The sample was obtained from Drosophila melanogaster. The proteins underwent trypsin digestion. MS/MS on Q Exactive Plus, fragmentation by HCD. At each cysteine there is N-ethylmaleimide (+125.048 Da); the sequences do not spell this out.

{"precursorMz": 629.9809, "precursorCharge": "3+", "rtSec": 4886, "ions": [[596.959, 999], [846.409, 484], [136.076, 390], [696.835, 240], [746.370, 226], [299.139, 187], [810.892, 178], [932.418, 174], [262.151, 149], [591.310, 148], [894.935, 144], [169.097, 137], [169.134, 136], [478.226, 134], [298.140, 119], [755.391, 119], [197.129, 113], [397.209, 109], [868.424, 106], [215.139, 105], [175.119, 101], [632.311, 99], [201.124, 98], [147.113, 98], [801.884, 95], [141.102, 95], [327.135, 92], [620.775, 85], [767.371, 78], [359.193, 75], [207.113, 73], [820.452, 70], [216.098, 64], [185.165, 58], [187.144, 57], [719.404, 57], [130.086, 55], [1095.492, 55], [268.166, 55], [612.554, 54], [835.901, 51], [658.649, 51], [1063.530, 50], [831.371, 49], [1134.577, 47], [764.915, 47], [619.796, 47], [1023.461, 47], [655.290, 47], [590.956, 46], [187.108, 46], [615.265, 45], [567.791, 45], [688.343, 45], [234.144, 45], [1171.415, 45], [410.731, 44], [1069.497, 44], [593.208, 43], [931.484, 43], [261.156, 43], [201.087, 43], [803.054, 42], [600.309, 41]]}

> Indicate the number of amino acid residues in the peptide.
It has 17 residues.

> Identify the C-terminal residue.
The residue is arginine (R).

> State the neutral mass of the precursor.
M = (m/z − 1.00728) × 3 = 1886.921 Da.

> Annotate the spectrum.
175.12 y1 +R, 262.15 y2 +S, 478.23 y4 +SE, 591.31 y5 +L, 719.40 y6 +K, 820.45 y7 +T, 410.73 y7++, 1063.53 y9 +NE, 1134.58 y10 +A, 567.79 y10++, 632.31 y11++ +E, 696.84 y12++ +Q(deam), 746.37 y13++ +V, 810.89 y14++ +E, 846.41 y15++ +A, 894.94 y16++ +P, 596.96 y16+++, 197.13 b2 +VP, 268.17 b3 +A, 397.21 b4 +E, 931.48 y8-H2O, 801.88 y14-H2O++, 169.13 a2, 298.14 internal-PAE, 359.19 internal-ETK, 655.29 internal-PAEVQ(deam)E

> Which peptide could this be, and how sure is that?
VPAEVQ(deam)EANETKLSESR (99%)